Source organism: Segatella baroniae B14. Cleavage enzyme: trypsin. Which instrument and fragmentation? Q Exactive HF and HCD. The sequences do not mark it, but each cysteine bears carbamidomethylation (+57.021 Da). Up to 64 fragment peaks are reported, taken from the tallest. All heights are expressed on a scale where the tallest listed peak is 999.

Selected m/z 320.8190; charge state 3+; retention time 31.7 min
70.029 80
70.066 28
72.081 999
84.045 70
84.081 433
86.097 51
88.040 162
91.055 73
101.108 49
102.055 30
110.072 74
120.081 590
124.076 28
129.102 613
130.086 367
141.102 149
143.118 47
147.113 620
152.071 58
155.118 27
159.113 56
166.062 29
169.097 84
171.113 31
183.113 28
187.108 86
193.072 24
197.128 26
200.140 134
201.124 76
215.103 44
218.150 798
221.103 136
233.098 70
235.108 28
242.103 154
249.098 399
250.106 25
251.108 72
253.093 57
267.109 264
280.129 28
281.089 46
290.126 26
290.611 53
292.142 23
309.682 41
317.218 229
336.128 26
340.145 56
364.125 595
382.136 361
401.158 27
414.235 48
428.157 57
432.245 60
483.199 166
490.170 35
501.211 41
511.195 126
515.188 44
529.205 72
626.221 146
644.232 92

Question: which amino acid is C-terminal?
Lysine, written K.

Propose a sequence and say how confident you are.
EHDFDVAK (very strong)

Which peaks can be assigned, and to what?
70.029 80 unknown
70.066 28 unknown
72.081 999 imm(V)
84.045 70 imm(E-H2O)
84.081 433 imm(K-NH3)
86.097 51 unknown
88.040 162 imm(D)
91.055 73 unknown
101.108 49 imm(K)
102.055 30 a1
110.072 74 imm(H)
120.081 590 imm(F)
124.076 28 unknown
129.102 613 y1-H2O
130.086 367 y1-NH3
141.102 149 unknown
143.118 47 internal-VA-CO
147.113 620 y1
152.071 58 unknown
155.118 27 unknown
159.113 56 y3++
166.062 29 unknown
169.097 84 unknown
171.113 31 internal-VA
183.113 28 unknown
187.108 86 internal-DV-CO
193.072 24 unknown
197.128 26 unknown
200.140 134 y2-H2O
201.124 76 y2-NH3
215.103 44 internal-DV
218.150 798 y2
221.103 136 unknown
233.098 70 unknown
235.108 28 unknown
242.103 154 unknown
249.098 399 b2-H2O
250.106 25 unknown
251.108 72 unknown
253.093 57 internal-HD
267.109 264 b2
280.129 28 unknown
281.089 46 unknown
290.126 26 unknown
290.611 53 unknown
292.142 23 unknown
309.682 41 unknown
317.218 229 y3
336.128 26 unknown
340.145 56 unknown
364.125 595 b3-H2O
382.136 361 b3
401.158 27 unknown
414.235 48 y4-H2O
428.157 57 unknown
432.245 60 y4
483.199 166 unknown
490.170 35 unknown
501.211 41 a4
511.195 126 b4-H2O
515.188 44 internal-HDFD
529.205 72 b4
626.221 146 b5-H2O
644.232 92 b5

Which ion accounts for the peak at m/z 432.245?
The peak at m/z 432.245 comes from y4, that is, the last 4 residues (DVAK), charge 1+.

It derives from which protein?
Carboxy-processing protease (PBR_0012, D8DXI2), residues 24 to 31.

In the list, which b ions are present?
b2, b3, b4 and b5.